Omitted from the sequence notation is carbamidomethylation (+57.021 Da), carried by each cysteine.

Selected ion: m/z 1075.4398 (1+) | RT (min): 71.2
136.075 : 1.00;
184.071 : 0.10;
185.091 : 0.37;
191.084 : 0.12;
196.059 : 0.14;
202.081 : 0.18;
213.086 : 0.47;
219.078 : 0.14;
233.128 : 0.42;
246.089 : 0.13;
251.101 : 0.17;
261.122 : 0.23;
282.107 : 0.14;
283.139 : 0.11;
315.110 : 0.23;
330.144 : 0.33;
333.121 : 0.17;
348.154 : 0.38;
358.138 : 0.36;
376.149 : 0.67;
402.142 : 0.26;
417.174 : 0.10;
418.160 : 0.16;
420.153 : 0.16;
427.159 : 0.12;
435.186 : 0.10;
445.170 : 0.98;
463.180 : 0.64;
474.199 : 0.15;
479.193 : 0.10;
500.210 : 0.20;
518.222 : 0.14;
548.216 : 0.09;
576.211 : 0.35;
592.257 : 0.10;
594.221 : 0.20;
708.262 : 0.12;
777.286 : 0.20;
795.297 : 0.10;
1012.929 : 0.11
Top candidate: DPYSMNSVY
Confidence in the match: secure, 99%
Modifications: none
Theoretical neutral mass: 1074.4328 Da
Mass error: -0.3 ppm
Share of listed intensity explained: 75%
Backbone bonds with an ion: 6 of 8
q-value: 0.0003
Precursor neutral mass: 1074.433 Da
Order not shown by the fragments: D1-P2, V8-Y9
What each peak is: Imm-Y = 136.075; b4-H2O = 445.170; b3 = 376.149; b4 = 463.180; b2 = 213.086; int PY-CO = 233.128; a3 = 348.154; a2 = 185.091; b5-H2O = 576.211; int SMN-H2O = 315.110; int PY = 261.122; b7-H2O = 777.286; b5 = 594.221; int NS = 202.081; int SMN = 333.121; int YS = 251.101; int SMNS = 420.153; int SM = 219.078; int MN = 246.089; int SM-CO = 191.084; b6 = 708.262; int PYSM = 479.193; int NS-H2O = 184.071; b7 = 795.297; a4 = 435.186

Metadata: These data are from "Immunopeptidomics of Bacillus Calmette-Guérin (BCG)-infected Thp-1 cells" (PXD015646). Conditions of this sample: organism: Homo sapiens infected with Mycobacterium bovis BCG; strain: THP-1; material: macrophage-like cells (PMA-differentiated); treatment: infection with BCG-GFP; extract: HLA class I-bound peptides (W6/32 immunoprecipitation); fraction: pooled odd HPLC fractions. No protease digestion was performed before the peptides were measured. The instrument was Orbitrap Fusion Lumos.